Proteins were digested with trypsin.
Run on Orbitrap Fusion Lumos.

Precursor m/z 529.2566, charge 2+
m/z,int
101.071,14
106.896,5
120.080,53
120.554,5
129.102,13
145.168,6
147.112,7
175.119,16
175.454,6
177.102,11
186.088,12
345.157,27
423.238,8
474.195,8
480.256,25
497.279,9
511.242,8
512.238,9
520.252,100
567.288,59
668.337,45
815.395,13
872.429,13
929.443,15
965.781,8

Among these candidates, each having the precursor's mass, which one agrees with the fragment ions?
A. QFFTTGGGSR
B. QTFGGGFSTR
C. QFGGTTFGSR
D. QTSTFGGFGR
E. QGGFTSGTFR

E, i.e. QGGFTSGTFR. The b and y ion matches total 2 for A, 3 for B, 4 for C, 2 for D and 9 for E.

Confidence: secure
Fragment ions:
y1 +R: 175.119
y3 +TF: 423.238
y4 +G: 480.256
y5 +S: 567.288
y6 +T: 668.337
y7 +F: 815.395
y8 +G: 872.429
y9 +G: 929.443
b2 +QG: 186.088
b5-NH3: 474.195
a1: 101.071
p-H2O++: 520.252
immonium F: 120.080